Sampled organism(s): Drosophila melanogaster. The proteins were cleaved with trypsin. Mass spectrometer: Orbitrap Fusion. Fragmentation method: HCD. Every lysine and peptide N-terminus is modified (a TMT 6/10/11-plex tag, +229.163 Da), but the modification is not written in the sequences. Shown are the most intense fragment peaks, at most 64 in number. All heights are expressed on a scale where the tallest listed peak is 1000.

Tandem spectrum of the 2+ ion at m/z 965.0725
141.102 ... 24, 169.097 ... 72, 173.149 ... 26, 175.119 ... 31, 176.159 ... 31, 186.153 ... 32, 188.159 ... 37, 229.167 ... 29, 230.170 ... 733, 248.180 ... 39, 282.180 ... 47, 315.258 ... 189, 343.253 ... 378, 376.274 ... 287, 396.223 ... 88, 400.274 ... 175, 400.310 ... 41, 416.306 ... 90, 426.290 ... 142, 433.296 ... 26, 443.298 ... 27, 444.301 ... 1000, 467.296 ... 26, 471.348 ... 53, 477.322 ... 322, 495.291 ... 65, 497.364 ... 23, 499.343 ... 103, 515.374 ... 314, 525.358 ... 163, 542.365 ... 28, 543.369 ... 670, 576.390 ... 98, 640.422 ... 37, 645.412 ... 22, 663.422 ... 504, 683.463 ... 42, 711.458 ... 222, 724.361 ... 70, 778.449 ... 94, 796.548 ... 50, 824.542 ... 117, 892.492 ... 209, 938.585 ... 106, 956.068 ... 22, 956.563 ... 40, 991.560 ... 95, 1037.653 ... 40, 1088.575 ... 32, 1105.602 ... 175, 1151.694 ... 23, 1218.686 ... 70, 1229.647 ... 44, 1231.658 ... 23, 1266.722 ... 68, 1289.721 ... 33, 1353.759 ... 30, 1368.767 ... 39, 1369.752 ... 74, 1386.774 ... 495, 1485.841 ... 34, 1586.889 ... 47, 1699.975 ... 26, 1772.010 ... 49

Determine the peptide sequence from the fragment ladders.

Precursor neutral mass is 1928.130 Da (m/z 965.0725, charge state 2+).

y series read C-terminus first; origin at water plus a proton (19.018):
y1 376.274: +357.256 = K(+229.16)
y2 477.322: +101.048 = T
y3 576.390: +99.068 = V
y4 663.422: +87.032 = S
y5 778.449: +115.027 = D
y6 892.492: +114.043 = N
y7 991.560: +99.068 = V
y8 1105.602: +114.042 = N
y9 1218.686: +113.084 = L/I
y10 1289.721: +71.035 = A
y11 1386.774: +97.053 = P
y12 1485.841: +99.067 = V
y13 1586.889: +101.048 = T
From the last y ion to the intact peptide (MH+): 342.25 = L/I with the terminal +229.16

b-ion series, N-terminus onward, starting at 1.007 (a proton):
b1 343.253: +342.246 = L/I with the terminal +229.16
b2 444.301: +101.048 = T
b3 543.369: +99.068 = V
b4 640.422: +97.053 = P
b5 711.458: +71.036 = A
b6 824.542: +113.084 = L/I
b7 938.585: +114.043 = N
b8 1037.653: +99.068 = V
b9 1151.694: +114.041 = N
b10 1266.722: +115.028 = D
b11 1353.759: +87.037 = S
The gap from the last b ion to the whole peptide (MH+, less water) is 557.37, which corresponds to residues not identified by this step

The peptide in the match is LTVPAINVNDSVTK, at 1928.135 Da by calculation. Note that the steps do not separate L from I.

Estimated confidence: confident, 99%
Peaks accounted for: 376.27 y1 | 477.32 y2 | 576.39 y3 | 663.42 y4 | 778.45 y5 | 892.49 y6 | 991.56 y7 | 1105.60 y8 | 1218.69 y9 | 1289.72 y10 | 1386.77 y11 | 1485.84 y12 | 1586.89 y13 | 343.25 b1 | 444.30 b2 | 543.37 b3 | 640.42 b4 | 711.46 b5 | 824.54 b6 | 938.59 b7 | 1037.65 b8 | 1151.69 b9 | 1266.72 b10 | 1353.76 b11 | 645.41 y4-H2O | 1088.58 y8-NH3 | 1368.77 y11-H2O | 1369.75 y11-NH3 | 426.29 b2-H2O | 525.36 b3-H2O | 315.26 a1 | 416.31 a2 | 515.37 a3 | 683.46 a5 | 796.55 a6 | 956.07 p-H2O 2+ | 956.56 p-NH3 2+ | 141.10 int PA-CO | 169.10 int PA | 282.18 int PAI | 396.22 int PAIN | 495.29 int PAINV | 230.17 intact tag